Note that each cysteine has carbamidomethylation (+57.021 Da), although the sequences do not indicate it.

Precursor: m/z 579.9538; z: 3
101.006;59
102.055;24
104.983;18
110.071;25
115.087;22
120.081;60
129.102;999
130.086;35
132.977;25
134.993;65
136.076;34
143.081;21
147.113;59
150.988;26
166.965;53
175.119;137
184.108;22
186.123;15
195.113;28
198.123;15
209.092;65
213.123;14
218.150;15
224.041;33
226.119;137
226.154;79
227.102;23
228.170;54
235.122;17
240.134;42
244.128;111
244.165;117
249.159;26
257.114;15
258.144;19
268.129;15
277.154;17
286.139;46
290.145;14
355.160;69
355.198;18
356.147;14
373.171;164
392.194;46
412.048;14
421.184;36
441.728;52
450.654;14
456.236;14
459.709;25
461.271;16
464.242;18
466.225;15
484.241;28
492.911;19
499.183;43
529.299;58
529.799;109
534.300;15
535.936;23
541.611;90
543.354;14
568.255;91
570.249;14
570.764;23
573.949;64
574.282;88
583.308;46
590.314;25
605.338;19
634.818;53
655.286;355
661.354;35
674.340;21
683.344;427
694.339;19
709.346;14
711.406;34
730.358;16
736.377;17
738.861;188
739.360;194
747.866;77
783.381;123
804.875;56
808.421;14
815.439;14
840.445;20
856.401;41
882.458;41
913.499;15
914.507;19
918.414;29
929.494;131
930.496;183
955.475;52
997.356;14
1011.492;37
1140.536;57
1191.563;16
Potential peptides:
* DKEPKEEVKSFMDR (99%)
Elemental formula: C74H120N20O26S; Calculated mass: 1736.8403 Da; Matched intensity: 51%; Protein: Caldesmon (CALD1, Q05682); Order not shown by the fragments: none
Peak identities:
683.344 y11++
655.286 y5
739.360 y12-H2O++ 13C
738.861 y12-H2O++
373.171 b3
226.119 b2-H2O
175.119 y1
783.381 y6
244.128 b2
568.255 y4
541.611 y13+++
574.282 precursor-NH3+++
226.154 int. PK
747.866 y12++
355.160 b3-H2O
573.949 precursor-H2O+++
120.081 imm(F)
1140.536 y9
228.170 int. VK
634.818 y10++
955.475 b8
441.728 y7++
392.194 y6++
583.308 int. PKEEV
240.134 int. KE-H2O
856.401 b7
1011.492 y8
421.184 y3
711.406 int. PKEEVK
484.241 int. EPKE
102.055 imm(E)
227.102 b2-NH3
674.340 y11-H2O++
258.144 int. KE
355.198 int. KEP
709.346 b6-H2O
356.147 b3-NH3
290.145 y2

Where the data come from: In terms of species, the sample is from Homo sapiens. The sample: run type: fraction series; material: ureter tissue; clinical group: healthy; extract: whole tissue protein extract, OFFGel isoelectric focusing prefractionation, tryptic digest; method: Q Exactive, 120 min reversed-phase gradient, DDA; fraction: OFFGel fraction 5. Enzymatic digestion was performed using trypsin. Method used for fragmentation: HCD.